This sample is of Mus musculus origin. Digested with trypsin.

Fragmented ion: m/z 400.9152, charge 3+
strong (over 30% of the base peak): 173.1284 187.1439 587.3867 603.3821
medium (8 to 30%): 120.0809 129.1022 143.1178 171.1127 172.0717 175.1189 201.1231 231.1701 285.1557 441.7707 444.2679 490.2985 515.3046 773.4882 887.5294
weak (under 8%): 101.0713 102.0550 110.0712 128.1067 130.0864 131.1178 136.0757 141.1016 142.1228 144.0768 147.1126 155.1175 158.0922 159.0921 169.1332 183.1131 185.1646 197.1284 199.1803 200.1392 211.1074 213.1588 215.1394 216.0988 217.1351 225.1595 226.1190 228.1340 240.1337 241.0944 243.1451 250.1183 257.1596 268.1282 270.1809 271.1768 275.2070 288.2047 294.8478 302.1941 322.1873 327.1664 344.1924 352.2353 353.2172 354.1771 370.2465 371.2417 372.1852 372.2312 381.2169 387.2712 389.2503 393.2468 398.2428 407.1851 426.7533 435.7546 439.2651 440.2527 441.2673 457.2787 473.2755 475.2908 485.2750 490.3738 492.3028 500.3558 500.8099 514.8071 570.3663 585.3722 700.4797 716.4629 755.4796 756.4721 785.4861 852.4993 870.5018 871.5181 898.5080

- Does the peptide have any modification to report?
  No, nothing to report.

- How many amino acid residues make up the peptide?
  Peptide length = 11 residues.

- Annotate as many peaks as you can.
  147.11: y1 +K, 275.21: y2 +K, 389.25: y3 +N, 490.30: y4 +T, 603.38: y5 +L, 302.19: y5²⁺, 716.46: y6 +I, 773.49: y7 +G, 887.53: y8 +N, 444.27: y8²⁺, 500.81: y9²⁺ +I, 201.12: b2 +SL, 485.28: b5 +ING, 129.10: y1-H2O, 130.09: y1-NH3, 371.24: y3-H2O, 473.28: y4-NH3, 585.37: y5-H2O, 755.48: y7-H2O, 870.50: y8-NH3, 435.75: y8-NH3²⁺, 183.11: b2-H2O, 173.13: a2, 457.28: a5, 143.12: GI-CO internal, 144.08: NG-CO internal, 171.11: GI internal, 172.07: NG internal, 187.14: LT-CO internal, 197.13: LT-H2O internal, 200.14: IN-CO internal, 215.14: LT internal, 216.10: TN internal, 228.13: IN internal, 243.15: NK internal, 285.16: ING internal, 344.19: TNK internal

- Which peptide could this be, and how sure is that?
  SLINGILTNKK
Est. probability: 99%